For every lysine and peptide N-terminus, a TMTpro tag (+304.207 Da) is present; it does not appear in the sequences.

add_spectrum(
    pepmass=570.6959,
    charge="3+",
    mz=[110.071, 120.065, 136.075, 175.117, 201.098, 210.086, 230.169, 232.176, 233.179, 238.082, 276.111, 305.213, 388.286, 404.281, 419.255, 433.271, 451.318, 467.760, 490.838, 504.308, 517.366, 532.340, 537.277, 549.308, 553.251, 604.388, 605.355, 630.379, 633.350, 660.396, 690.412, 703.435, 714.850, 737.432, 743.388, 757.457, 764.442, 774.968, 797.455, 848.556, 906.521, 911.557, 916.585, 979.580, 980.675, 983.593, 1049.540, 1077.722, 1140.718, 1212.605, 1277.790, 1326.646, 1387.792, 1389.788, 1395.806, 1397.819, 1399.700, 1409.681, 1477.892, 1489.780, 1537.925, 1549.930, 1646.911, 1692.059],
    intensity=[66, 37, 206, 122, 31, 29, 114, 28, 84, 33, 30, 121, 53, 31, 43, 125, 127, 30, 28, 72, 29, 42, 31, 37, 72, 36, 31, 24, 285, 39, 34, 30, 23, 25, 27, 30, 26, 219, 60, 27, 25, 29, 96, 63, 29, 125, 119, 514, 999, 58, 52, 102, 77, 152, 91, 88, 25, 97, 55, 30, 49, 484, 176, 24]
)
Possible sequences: {"QAEPPKK": 0.95}
Elemental formula: C59[13C]21H135N13[15N]6O20
Explained intensity: 23%
Bonds covered: 5 of 6
Species: Mus musculus
Observed mass: 1709.066 Da
Order not fixed by the main ion series: P5-K6
Peaks accounted for:
- 305.213: tag ion
- 433.271: b1+
- 451.318: y1+
- 490.838: y3++
- 504.308: b2+
- 605.355: a3+
- 630.379: b6++
- 633.350: b3+
- 980.675: y3+
- 1077.722: y4+
- 1277.790: y6+

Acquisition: Taxonomy: Mus musculus. Sample conditions: strain: C57BL/6J; genotype: wild type; mixed in run: ages 6, 15, 24 and 30 months. Enzymatic digestion was performed using trypsin. Data were collected on Orbitrap Fusion Lumos.